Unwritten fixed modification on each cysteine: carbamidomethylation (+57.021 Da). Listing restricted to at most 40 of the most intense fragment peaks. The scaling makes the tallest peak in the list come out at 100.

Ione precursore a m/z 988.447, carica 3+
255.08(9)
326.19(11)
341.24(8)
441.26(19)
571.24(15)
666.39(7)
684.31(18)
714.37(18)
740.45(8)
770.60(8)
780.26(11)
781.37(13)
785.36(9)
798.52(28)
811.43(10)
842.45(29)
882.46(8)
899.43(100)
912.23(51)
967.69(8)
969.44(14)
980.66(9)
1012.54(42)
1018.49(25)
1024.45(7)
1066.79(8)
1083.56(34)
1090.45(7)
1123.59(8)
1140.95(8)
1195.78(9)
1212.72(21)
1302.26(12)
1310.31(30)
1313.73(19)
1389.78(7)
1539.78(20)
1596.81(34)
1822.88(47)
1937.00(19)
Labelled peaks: {"y6": 714.37, "y8 +GA": 842.45, "y9 +G": 899.43, "y10 +I": 1012.54, "y11 +A": 1083.56, "y12 +E": 1212.72, "y13 +T": 1313.73, "y15 +PE": 1539.78, "y15²⁺": 770.60, "y16 +G": 1596.81, "y18 +PE": 1822.88, "y18²⁺": 912.23, "y19 +N": 1937.00, "y22²⁺ +TEI": 1140.95, "y27²⁺": 1389.78, "b7": 684.31, "b11²⁺": 571.24, "y9-NH3": 882.46, "b3-H2O": 255.08, "b4-H2O": 326.19, "b7-H2O": 666.39, "b11-H2O": 1123.59, "b19-H2O²⁺": 967.69, "y3 or b5": 441.26, "b8 or y7": 785.36, "b25-H2O²⁺ or y23-H2O²⁺": 1195.78}
Possible peptides:
  GQSAPDQTEINPEGPETEAIGGAGTDHER - 0.99
Molecular formula: C120H187N37O51; Theoretical neutral mass: 2962.3177 Da; Share of listed intensity explained: 75%; Bonds covered: 13 of 28; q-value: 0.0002; Observed mass: 2962.319 Da; Residues the ladder does not order: G1-Q2, S3-Q7, T8-I10, P12-E13, P15-E16, G22-A23, G24-R29

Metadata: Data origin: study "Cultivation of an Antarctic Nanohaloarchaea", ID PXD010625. Recorded for this sample: run type: fraction series; organism: Candidatus Nanohaloarchaeum antarcticus with Halorubrum lacusprofundi (enrichment co-culture); material: cells (whole cell protein extract); extract: SDS-PAGE gel slice, in-gel trypsin digest; fraction: gel slice 95-175 kDa. Protease for the digest: trypsin. Acquisition instrument: Orbitrap Fusion Lumos. Fragment tolerance: 0.5 m/z.